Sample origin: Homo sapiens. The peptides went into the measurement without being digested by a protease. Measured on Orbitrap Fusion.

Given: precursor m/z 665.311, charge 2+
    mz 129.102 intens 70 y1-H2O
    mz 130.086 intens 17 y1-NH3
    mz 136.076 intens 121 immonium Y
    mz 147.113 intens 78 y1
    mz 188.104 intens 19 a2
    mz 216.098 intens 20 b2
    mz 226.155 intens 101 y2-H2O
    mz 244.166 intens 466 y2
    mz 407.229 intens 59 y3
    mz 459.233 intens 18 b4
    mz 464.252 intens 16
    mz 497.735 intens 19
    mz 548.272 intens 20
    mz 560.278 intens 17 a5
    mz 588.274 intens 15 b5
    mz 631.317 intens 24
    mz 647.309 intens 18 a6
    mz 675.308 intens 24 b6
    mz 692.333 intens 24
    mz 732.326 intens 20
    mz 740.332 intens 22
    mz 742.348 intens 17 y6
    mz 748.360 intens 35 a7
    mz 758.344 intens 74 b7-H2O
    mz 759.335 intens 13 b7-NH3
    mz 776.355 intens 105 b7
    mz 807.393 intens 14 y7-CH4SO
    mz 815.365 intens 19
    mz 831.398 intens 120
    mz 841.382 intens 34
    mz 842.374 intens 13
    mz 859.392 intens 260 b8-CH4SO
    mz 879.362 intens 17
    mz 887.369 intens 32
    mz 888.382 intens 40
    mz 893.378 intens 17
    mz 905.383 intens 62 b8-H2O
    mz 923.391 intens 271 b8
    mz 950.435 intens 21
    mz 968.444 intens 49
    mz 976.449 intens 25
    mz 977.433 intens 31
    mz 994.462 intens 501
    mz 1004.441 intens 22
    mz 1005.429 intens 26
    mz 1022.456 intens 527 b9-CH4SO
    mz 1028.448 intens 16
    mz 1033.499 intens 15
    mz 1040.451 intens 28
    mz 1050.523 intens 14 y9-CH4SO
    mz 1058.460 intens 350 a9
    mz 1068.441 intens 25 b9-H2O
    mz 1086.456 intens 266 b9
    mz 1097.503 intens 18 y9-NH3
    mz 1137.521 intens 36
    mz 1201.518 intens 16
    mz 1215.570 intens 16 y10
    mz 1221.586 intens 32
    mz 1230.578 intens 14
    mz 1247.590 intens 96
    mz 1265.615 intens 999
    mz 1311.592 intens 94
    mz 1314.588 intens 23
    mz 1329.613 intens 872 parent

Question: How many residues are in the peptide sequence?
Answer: It contains 11 residues.

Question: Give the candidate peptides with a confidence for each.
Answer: NTSRESTM(+15.99)YPK, 0.99